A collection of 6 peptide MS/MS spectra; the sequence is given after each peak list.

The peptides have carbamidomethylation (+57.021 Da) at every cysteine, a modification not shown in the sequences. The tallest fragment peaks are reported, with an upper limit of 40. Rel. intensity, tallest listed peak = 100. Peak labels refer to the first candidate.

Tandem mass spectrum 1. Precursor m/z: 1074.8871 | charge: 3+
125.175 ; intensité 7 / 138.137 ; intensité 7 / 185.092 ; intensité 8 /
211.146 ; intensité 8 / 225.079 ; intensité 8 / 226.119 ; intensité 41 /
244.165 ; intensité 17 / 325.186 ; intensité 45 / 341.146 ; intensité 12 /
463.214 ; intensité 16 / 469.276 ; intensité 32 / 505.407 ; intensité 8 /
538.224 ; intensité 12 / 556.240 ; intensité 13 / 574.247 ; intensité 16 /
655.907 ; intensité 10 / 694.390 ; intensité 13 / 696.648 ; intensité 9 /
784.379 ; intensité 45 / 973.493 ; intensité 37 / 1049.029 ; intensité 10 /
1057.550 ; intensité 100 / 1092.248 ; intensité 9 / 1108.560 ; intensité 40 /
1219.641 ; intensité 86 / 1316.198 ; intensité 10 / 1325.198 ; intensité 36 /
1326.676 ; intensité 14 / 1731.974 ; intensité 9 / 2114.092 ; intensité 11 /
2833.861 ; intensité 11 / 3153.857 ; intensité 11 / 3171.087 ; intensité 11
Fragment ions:
  185.092 b2
  226.119 int(QP)
  244.165 y2
  325.186 int(PQV)
  341.146 b4-H2O
  469.276 y4
  556.240 b6-H2O
  574.247 b6
  694.390 y6
  784.379 b8
  973.493 y17^2+
  1049.029 y19-NH3^2+
  1057.550 y19^2+
  1108.560 b11
  1219.641 y22^2+
  1316.198 y24-NH3^2+
  2114.092 y19
Sequence: SPSSSQPLPQVPAPAQSQTQFHVQPQPQPK with an M+1 precursor
Confidence: very likely, 90%
Mods: none
Elemental formula: C142H221N41O45
Species: Homo sapiens

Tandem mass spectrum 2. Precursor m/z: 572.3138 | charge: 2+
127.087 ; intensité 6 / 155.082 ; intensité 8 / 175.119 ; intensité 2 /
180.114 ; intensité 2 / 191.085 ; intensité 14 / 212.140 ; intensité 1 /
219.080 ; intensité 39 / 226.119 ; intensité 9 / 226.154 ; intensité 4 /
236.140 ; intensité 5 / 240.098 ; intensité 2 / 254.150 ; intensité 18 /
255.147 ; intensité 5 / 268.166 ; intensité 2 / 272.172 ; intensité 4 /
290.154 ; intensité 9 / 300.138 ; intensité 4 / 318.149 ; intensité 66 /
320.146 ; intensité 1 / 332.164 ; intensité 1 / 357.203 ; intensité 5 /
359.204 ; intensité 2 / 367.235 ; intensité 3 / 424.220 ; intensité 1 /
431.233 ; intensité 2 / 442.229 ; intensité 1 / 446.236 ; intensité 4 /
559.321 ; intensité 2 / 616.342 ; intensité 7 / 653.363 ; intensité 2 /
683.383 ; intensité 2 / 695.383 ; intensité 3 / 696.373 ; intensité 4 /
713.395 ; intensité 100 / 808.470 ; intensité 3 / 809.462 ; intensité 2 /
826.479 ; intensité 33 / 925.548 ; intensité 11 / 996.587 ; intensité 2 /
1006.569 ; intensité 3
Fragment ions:
  155.082 b2-CH4SO
  175.119 y1
  191.085 a2
  219.080 b2
  254.150 b3-CH4SO
  255.147 y2-NH3
  268.166 int(LPG)
  272.172 y2
  290.154 a3
  300.138 b3-H2O
  318.149 b3
  357.203 y7^2+
  359.204 y3
  367.235 b4-CH4SO
  431.233 b4
  442.229 int(PGLSS)
  446.236 y4
  559.321 y5
  616.342 y6
  695.383 y7-H2O
  696.373 y7-NH3
  713.395 y7
  808.470 y8-H2O
  826.479 y8
  925.548 y9
  996.587 y10
Sequence: M(ox)AVLPGLSSPR
Confidence: near certain, 99%
Mods: oxidation on M1
Elemental formula: C49H86N14O15S
Species: Homo sapiens

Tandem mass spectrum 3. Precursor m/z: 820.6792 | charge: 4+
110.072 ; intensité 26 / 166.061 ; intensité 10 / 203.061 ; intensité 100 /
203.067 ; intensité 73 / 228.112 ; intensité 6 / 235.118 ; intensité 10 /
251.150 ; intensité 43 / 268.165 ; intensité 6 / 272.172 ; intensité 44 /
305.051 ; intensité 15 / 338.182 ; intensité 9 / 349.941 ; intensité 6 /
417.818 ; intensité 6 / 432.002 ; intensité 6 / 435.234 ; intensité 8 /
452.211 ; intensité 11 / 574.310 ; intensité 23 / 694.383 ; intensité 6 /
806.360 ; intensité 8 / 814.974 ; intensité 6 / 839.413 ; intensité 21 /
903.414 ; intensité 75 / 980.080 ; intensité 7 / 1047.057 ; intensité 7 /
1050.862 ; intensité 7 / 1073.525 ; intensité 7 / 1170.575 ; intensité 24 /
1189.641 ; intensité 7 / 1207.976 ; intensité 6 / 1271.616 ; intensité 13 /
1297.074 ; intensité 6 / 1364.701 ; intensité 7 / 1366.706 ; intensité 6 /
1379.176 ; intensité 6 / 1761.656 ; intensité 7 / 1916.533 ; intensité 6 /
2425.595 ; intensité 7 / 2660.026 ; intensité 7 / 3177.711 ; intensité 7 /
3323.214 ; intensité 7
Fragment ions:
  110.072 immonium H
  235.118 int(HP)
  251.150 b2
  268.165 int(PGL)
  272.172 y2
  338.182 b3
  435.234 y3
  452.211 y7^2+
  574.310 b5
  806.360 y6
  839.413 y7-CH4SO
  903.414 y7
  1073.525 y9
  1170.575 y10
  1271.616 y11
  1364.701 b13
  1366.706 y12-H2O
Sequence: LHSVHPASLDGHLPHPSLITPGLPSM(ox)HYPR
Confidence: very likely, 90%
Mods: oxidation on M26
Elemental formula: C148H227N43O40S
Species: Homo sapiens

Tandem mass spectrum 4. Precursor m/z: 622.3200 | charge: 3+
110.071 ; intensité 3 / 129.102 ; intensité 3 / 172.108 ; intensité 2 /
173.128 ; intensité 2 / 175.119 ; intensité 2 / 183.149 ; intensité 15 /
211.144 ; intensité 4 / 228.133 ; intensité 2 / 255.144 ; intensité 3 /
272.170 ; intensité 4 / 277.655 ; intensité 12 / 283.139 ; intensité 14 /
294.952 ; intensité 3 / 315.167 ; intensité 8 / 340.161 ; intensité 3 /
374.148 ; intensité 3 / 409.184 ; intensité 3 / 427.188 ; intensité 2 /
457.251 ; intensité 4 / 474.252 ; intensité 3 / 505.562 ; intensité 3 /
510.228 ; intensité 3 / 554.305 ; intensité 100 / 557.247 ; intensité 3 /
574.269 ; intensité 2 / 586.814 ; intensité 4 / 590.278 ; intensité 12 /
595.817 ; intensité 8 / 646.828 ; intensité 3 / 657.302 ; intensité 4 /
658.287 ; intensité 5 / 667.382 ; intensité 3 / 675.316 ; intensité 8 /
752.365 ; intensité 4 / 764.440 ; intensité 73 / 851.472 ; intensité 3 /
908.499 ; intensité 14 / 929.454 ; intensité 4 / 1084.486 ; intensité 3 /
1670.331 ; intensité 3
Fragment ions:
  173.128 a2
  175.119 y1
  183.149 int(PL-CO)
  211.144 int(PL)
  255.144 y2-NH3
  272.170 y2
  277.655 y5^2+
  283.139 int(PGQ)
  315.167 b3
  340.161 int(PGQG)
  374.148 int(NMQ)
  457.251 y4
  554.305 y5
  557.247 b5-NH3
  574.269 b5
  586.814 y12-H2O^2+
  595.817 y12^2+
  657.302 b6-H2O
  658.287 b6-NH3
  667.382 y6
  675.316 b6
  764.440 y7
  851.472 y8
  908.499 y9
  1084.486 b11-NH3
Sequence: LSNMQTPGQGSPLPGQPR
Confidence: very likely, 90%
Mods: none
Elemental formula: C78H129N25O26S
Species: Homo sapiens

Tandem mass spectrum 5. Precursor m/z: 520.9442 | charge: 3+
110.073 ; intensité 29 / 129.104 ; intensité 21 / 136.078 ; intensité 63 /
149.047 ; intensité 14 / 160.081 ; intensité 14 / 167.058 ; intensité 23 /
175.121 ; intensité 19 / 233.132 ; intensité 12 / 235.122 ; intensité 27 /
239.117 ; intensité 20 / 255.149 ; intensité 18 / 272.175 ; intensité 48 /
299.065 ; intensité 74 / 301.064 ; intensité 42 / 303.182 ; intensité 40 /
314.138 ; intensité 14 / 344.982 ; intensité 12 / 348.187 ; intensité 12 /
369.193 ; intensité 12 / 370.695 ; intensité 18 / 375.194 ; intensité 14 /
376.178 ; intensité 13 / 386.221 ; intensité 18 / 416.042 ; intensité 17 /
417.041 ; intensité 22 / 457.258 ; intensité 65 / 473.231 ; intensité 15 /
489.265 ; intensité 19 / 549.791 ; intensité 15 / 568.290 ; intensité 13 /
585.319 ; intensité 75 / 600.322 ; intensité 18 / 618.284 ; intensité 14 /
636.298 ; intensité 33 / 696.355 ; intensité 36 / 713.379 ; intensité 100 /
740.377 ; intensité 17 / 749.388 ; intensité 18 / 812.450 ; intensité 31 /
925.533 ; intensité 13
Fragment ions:
  110.073 immonium H
  136.078 immonium Y
  175.121 y1
  233.132 a2
  235.122 int(PH)
  239.117 int(HT)
  255.149 y2-NH3
  272.175 y2
  369.193 y3-NH3
  375.194 b6^2+
  376.178 int(HTH)
  386.221 y3
  457.258 y4
  473.231 int(PHTH)
  489.265 int(HTHL)
  568.290 y5-NH3
  585.319 y5
  618.284 b5-H2O
  636.298 b5
  696.355 y6-NH3
  713.379 y6
  749.388 b6
  812.450 y7
  925.533 y8
Sequence: YPHTHLVQQANPR
Confidence: near certain, 99%
Mods: none
Elemental formula: C69H105N23O19
Species: Homo sapiens

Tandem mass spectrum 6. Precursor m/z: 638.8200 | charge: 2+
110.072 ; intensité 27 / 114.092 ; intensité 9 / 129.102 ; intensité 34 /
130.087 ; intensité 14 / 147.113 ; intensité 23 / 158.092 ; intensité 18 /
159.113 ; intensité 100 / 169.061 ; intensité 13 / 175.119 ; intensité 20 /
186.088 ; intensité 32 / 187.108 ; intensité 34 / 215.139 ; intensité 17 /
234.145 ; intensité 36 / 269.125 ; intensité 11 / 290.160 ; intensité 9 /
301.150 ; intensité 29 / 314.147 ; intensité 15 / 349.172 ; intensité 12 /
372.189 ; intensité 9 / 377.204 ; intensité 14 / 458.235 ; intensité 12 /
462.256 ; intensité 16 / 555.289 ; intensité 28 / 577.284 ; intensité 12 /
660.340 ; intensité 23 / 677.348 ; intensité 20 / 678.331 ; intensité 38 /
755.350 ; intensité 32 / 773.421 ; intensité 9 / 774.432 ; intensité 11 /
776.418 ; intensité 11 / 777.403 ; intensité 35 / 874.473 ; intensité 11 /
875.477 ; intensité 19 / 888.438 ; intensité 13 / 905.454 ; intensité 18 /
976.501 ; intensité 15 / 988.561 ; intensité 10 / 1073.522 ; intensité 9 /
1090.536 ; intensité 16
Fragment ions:
  129.102 y1-H2O
  130.087 y1-NH3
  147.113 y1
  158.092 int(NA-CO)
  159.113 a2
  186.088 int(NA)
  187.108 b2
  234.145 y2
  301.150 b3
  314.147 int(NAQ)
  349.172 y3
  372.189 b4
  462.256 y4
  577.284 y5
  678.331 y6
  777.403 y7
  888.438 y8-NH3
  905.454 y8
  976.501 y9
  1090.536 y10
Sequence: SVNAQVTDIN(deam)SK
Confidence: near certain, 99%
Mods: deamidation on N10
Elemental formula: C52H89N15O22
Species: Homo sapiens

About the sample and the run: The sample is from Homo sapiens. Proteolysis was carried out with trypsin. Precursor fragmentation: HCD.